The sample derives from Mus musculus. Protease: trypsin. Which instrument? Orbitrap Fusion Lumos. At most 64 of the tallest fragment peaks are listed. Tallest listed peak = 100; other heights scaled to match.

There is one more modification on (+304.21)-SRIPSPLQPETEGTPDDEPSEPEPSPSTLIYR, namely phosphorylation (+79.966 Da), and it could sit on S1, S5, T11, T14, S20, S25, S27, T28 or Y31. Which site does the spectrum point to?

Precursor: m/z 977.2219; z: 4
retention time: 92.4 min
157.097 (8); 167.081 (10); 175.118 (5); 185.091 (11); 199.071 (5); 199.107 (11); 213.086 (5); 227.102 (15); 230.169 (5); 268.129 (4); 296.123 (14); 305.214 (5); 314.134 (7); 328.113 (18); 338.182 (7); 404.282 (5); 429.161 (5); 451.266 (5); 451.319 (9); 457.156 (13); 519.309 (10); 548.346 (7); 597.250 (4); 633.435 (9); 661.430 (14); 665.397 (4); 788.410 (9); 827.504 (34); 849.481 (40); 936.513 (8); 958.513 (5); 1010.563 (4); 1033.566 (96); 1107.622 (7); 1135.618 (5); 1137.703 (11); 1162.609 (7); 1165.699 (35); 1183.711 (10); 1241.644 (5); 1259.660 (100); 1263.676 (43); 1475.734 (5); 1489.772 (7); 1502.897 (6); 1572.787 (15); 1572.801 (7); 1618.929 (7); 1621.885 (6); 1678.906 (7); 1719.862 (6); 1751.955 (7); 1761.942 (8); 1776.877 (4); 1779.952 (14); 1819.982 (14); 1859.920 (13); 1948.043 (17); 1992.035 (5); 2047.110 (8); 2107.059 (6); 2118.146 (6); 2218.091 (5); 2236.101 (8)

So it is S5: (+304.21)-SRIPS(+79.97)PLQPETEGTPDDEPSEPEPSPSTLIYR. ion(s): b2+ at 548.346 and b3+ at 661.430 | fits: S5 | does not fit: S1. Fits S5, not T11: b7+ at 1135.618, b8+ at 1263.676 and b10+ at 1489.772. It is S5, and not T14, that fits b8+ at 1263.676, b10+ at 1489.772 and b12+ at 1719.862.

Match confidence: secure, 99%
Fragment matches:
y1+	175.118
y2+	338.182
y3+	451.266
y5+	665.397
y7+	849.481
y8+	936.513
y9+	1033.566
y10+	1162.609
y11+	1259.660
y13+	1475.734
y14+	1572.787
b2+	548.346
b3+	661.430
b7+	1135.618
b8+	1263.676
b10+	1489.772
b12+	1719.862
b13+	1776.877
y11-H2O+	1241.644
b5-H3PO4+	827.504
b8-H3PO4+	1165.699
b11-H2O+	1572.801
b12-H3PO4+	1621.885
b13-H3PO4+	1678.906
b14-H3PO4+	1779.952
b14-H2O+	1859.920
b16-H3PO4+	1992.035
b17-H3PO4+	2107.059
b18-H3PO4+	2236.101
a3+	633.435
a7+	1107.622
int(PS-CO)	157.097
int(PS-H2O)	167.081
int(PS)	185.091
int(TP)	199.107
int(PD)	213.086
int(PE)	227.102
int(TPD-H2O)	296.123
int(TPD)	314.134
int(PDD)	328.113
int(TPDD)	429.161
int(PDDE)	457.156
cleaved tag	305.214